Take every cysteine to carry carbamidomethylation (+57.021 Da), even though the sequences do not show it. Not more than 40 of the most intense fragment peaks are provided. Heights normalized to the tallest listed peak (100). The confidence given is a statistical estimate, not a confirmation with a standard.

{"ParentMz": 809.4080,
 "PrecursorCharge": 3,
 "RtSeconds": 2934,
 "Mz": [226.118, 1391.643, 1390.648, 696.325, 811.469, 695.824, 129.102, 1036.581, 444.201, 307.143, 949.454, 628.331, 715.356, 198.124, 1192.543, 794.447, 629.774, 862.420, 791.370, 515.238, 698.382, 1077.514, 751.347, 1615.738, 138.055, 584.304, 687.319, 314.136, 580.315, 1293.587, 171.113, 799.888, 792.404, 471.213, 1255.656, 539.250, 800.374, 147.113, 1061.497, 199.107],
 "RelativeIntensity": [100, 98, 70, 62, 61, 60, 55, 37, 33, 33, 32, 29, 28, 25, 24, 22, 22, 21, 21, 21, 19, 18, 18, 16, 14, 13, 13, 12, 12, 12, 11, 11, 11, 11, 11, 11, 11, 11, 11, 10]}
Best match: VKDLNQLPQPTDQSFSLAHCK
Estimated probability: 0.99
Modifications: only the fixed ones | Elemental formula: C105H168N30O34S | Calculated monoisotopic mass: 2425.2060 Da | Error: -1.6 ppm | Explained intensity: 82% | Bonds covered: 13 of 20 | Taxon: Dicentrarchus labrax | Measured neutral mass: 2425.202 Da
Annotated peaks:
| m/z | ion |
|---|---|
| 226.118 | int. PQ |
| 1391.643 | y12 13C |
| 1390.648 | y12 |
| 696.325 | y12++ 13C |
| 811.469 | b7 |
| 695.824 | y12++ |
| 129.102 | y1-H2O |
| 1036.581 | b9 |
| 444.201 | y3 |
| 307.143 | y2 |
| 949.454 | y8 |
| 715.356 | y6 |
| 198.124 | int. PQ-CO |
| 1192.543 | y10 |
| 794.447 | b7-NH3 |
| 862.420 | y7 |
| 515.238 | y4 |
| 698.382 | b6 |
| 1077.514 | y9 |
| 751.347 | y13-NH3++ |
| 1615.738 | y14 |
| 314.136 | int. PTD |
| 1293.587 | y11 |
| 171.113 | int. PT-CO |
| 147.113 | y1 |
| 199.107 | int. PT |

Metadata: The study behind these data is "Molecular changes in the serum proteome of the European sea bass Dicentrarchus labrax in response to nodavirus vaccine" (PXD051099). The sample was sourced from Dicentrarchus labrax. Sample details: material: blood serum. Proteolysis was carried out with trypsin. Spectra were acquired on Orbitrap Exploris 480.